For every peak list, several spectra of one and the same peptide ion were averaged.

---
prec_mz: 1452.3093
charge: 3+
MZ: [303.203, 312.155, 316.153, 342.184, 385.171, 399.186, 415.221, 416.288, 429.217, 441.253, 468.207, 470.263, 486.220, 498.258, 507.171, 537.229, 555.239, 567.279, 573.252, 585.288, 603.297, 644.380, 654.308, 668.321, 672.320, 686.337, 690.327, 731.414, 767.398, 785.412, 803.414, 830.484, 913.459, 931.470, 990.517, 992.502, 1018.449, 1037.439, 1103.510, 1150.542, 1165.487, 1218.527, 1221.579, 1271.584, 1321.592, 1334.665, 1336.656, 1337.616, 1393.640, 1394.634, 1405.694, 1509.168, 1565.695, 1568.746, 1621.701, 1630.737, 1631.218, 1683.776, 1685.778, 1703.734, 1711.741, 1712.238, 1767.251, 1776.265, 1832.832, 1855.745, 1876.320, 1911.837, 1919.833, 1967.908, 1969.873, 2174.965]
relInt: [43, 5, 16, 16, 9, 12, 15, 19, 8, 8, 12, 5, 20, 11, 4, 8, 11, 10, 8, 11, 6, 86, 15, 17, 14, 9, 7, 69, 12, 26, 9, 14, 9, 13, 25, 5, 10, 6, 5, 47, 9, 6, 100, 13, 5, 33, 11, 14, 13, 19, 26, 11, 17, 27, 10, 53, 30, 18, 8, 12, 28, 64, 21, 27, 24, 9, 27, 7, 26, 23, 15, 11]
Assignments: 1221.579 (y11); 644.380 (y6); 731.414 (y7); 1150.542 (y10); 303.203 (y3); 1334.665 (y12); 1631.218 (y28^2); 1568.746 (y14); 785.412 (b8-H2O); 1405.694 (y13); 990.517 (y9); 416.288 (y4); 1683.776 (y15); 316.153 (int SID); 342.184 (int PMI); 415.221 (b4); 1337.616 (y23^2); 830.484 (y8); 672.320 (b7-H2O); 931.470 (b9); 1703.734 (y29-H2O^2); 585.288 (b6-H2O); 1509.168 (y26^2); 2174.965 (y19); 498.258 (b5-H2O); 803.414 (b8); 913.459 (b9-H2O); 429.217 (int SPMI); 441.253 (int PMIV); 690.327 (b7); 1911.837 (y33-NH3^2); 603.297 (b6); 1321.592 (b12-NH3); 507.171 (int C[Carbamidomethyl]C[Carbamidomethyl]VS)
Best candidate: VSIDTSSLQYEN[Deamidated]DDLMRPDFN[Deamidated]NDDYAIAC[Carbamidomethyl]C[Carbamidomethyl]VSPMIVGK (prob. 45%) / VSIDTSSLQYEN[Deamidated]DDLMRPDFNN[Deamidated]DDYAIAC[Carbamidomethyl]C[Carbamidomethyl]VSPMIVGK (prob. 35%) / VSIDTSSLQYENDDLMRPDFN[Deamidated]N[Deamidated]DDYAIAC[Carbamidomethyl]C[Carbamidomethyl]VSPMIVGK (prob. 15%)
Protein match: Formate acetyltransferase 1 (pflB, P09373)
Organism: Escherichia coli

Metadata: Sample source (organism): Escherichia coli. Fragmentation was carried out by HCD.